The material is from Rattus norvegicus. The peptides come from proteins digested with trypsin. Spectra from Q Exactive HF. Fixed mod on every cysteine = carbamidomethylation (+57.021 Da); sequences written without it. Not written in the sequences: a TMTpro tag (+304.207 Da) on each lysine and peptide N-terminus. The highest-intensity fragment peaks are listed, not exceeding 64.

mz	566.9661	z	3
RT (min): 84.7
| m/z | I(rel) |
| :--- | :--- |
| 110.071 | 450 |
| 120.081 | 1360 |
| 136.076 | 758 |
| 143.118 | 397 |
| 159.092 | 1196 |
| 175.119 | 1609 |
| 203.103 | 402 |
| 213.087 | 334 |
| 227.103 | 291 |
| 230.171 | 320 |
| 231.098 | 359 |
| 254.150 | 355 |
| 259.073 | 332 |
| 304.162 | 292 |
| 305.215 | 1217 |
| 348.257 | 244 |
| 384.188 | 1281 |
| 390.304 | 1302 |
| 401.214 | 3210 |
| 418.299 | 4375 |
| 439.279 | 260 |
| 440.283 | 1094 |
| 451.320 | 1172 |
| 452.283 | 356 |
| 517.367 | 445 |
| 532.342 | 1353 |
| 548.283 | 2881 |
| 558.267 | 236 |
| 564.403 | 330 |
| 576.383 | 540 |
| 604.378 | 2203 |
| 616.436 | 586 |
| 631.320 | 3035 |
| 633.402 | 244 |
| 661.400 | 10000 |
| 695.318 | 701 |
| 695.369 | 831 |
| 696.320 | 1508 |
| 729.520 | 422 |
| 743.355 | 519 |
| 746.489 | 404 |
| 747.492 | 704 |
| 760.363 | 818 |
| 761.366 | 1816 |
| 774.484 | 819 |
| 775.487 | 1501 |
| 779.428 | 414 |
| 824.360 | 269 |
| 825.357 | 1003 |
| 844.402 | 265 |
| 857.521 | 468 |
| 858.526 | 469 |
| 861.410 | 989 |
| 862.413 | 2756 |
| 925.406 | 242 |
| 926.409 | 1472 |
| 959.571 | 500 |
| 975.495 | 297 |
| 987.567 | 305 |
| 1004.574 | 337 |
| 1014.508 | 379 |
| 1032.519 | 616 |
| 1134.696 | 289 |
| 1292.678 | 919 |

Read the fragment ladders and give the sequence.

A neutral mass of 1697.876 Da follows from the precursor at m/z 566.9661 with charge 3+.

With water plus a proton (19.018) as the starting point, the y ladder from the C-terminus reads:
y1 175.119: +156.101 = R
y2 304.162: +129.043 = E
y3 401.214: +97.052 = P
y4 548.283: +147.069 = F
y5 695.318: +147.035 = M(+15.99)
y6 824.360: +129.042 = E
y7 925.406: +101.046 = T
Intact peptide (MH+) less the final y ion: 773.48 = a gap (residues unknown)

Here is the b series, read from the N-terminus and starting from a proton (1.007):
b1 418.299: +417.292 = L/I with the terminal +304.21
b2 604.378: +186.079 = W
b3 661.400: +57.022 = G
b4 774.484: +113.084 = L/I
b6 1004.574: +230.090 = a gap that may be E + T, or M + V (this step gives no order)

Assigned peptide LWGLTEM(ox)FPER, theoretical mass 1697.877 Da. The masses do not tell L from I, so that choice is not read from the ladders.

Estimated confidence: firm, 99%
Matched peaks:
- F immonium, 120.081
- W immonium, 159.092
- y1, 175.119
- internal TE-CO, 203.103
- internal TE-H2O, 213.087
- internal PE, 227.103
- internal TE, 231.098
- y2, 304.162
- intact tag, 305.215
- y3-NH3, 384.188
- a1, 390.304
- y3, 401.214
- b1, 418.299
- y4, 548.283
- a2, 576.383
- b2, 604.378
- y5-CH4SO, 631.320
- a3, 633.402
- b3, 661.400
- y5, 695.318
- a4, 746.489
- y6-CH4SO, 760.363
- b4, 774.484
- y6, 824.360
- b5-H2O, 857.521
- b5-H2O isotope, 858.526
- y7-CH4SO, 861.410
- y7, 925.406
- b6, 1004.574